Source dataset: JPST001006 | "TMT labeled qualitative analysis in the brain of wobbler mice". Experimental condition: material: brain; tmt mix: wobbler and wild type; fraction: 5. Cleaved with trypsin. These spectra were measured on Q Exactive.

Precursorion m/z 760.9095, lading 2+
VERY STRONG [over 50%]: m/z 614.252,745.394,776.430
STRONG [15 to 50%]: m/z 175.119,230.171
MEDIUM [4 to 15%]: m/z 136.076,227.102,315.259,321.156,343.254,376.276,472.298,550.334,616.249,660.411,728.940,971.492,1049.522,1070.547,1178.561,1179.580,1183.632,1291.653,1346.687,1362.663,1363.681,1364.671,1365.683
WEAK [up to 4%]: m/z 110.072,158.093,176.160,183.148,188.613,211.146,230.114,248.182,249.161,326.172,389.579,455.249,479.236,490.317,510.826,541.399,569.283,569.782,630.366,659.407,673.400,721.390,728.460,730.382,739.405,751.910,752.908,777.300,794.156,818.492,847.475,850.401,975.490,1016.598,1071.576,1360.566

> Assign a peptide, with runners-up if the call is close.
[+229.1629]-LEGTDPEVLYR, probability 0.99

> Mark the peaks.
136.076: Imm-Y; 158.093: y1-NH3+; 175.119: y1+; 227.102: int PE; 230.171: whole tag; 315.259: a1+; 321.156: y2-NH3+; 326.172: int PEV; 343.254: b1+; 472.298: b2+; 550.334: y4+; 630.366: b4+; 745.394: b5+; 751.910: precursor-H2O++; 776.430: y6+; 971.492: b7+; 975.490: y8-NH3+; 1049.522: y9+; 1070.547: b8+; 1178.561: y10+; 1183.632: b9+; 1346.687: b10+

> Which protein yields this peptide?
E3 ubiquitin-protein ligase HECTD3 (Hectd3, Q3U487), residues 396 to 406.

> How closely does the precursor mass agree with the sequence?
The error is -2.7 ppm relative to the theoretical m/z of 760.9115.

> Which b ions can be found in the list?
b1, b2, b4, b5, b7, b8, b9 and b10.